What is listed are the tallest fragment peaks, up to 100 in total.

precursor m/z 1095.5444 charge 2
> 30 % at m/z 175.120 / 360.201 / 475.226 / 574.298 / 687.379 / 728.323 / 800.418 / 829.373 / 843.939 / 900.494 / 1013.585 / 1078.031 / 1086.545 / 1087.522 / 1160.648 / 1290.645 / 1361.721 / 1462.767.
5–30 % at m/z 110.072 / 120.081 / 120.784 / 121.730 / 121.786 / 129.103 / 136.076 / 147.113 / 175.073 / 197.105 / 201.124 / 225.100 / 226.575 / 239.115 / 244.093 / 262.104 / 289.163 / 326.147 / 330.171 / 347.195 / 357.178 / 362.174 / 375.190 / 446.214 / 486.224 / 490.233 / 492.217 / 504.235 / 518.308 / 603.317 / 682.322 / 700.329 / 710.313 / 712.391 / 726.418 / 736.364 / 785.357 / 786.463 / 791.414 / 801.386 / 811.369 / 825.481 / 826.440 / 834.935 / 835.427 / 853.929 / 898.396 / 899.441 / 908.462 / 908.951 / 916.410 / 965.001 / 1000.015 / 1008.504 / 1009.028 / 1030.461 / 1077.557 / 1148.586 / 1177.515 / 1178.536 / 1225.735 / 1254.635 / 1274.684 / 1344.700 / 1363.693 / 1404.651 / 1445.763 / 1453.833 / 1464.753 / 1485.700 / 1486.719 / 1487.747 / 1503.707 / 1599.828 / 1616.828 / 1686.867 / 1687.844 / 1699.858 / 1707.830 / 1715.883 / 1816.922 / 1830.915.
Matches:
  SSSLQ(+0.98)SHTSNFLNVLVDANR | confident
Modifications: deamidation on Q5
Molecular formula: C92H148N28O34
Calculated mass: 2189.0713 Da
Precursor error: +1.4 ppm
Share of listed intensity explained: 74%
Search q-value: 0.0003
Source protein: ATP synthase subunit delta, chloroplastic (ATPD, Q9SSS9)
Protein positions: 112-131
Organism: Arabidopsis thaliana
Fragment matches: y1 at 175.12; y2 at 289.16; y3 at 360.20; y4 at 475.23; y5 at 574.30; y6 at 687.38; y7 at 786.46; y8 at 900.49; y9 at 1013.59; y10 at 1160.65; y11 at 1274.68; y12 at 1361.72; y13 at 1462.77; y14 at 1599.83; y14++ at 800.42; y15 at 1686.87; y15++ at 843.94; y16++ at 908.46; y17++ at 965.00; b2 at 175.07; b3 at 262.10; b4 at 375.19; b5 at 504.24; b7 at 728.32; b8 at 829.37; b9 at 916.41; b10 at 1030.46; b11 at 1177.52; b13 at 1404.65; b14 at 1503.71; b15 at 1616.83; b16 at 1715.88; b17 at 1830.92; b19++ at 1008.50; y12-NH3 at 1344.70; y13-NH3 at 1445.76; y14-H2O++ at 791.41; y15-H2O++ at 834.94; y15-NH3++ at 835.43; y16-H2O++ at 899.44; y18-NH3++ at 1000.02; b3-H2O at 244.09; b4-H2O at 357.18; b5-H2O at 486.22; b7-H2O at 710.31; b8-H2O at 811.37; b9-H2O at 898.40; b14-H2O at 1485.70; a4 at 347.20; a7 at 700.33; precursor-H2O++ at 1086.55; int(SH-CO) at 197.11; int(SL) at 201.12; int(SH) at 225.10; int(HT) at 239.12; int(SHT) at 326.15; H immonium at 110.07; F immonium at 120.08

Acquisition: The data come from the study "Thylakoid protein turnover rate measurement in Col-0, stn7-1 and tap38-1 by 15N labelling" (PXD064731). The biological source of the sample is Arabidopsis thaliana. Sample details: strain: Col-0; genotype: wild type; treatment: 15N metabolic labelling. Digestion enzyme: trypsin. Fragmentation was carried out by HCD, with Orbitrap Exploris 240 as the instrument.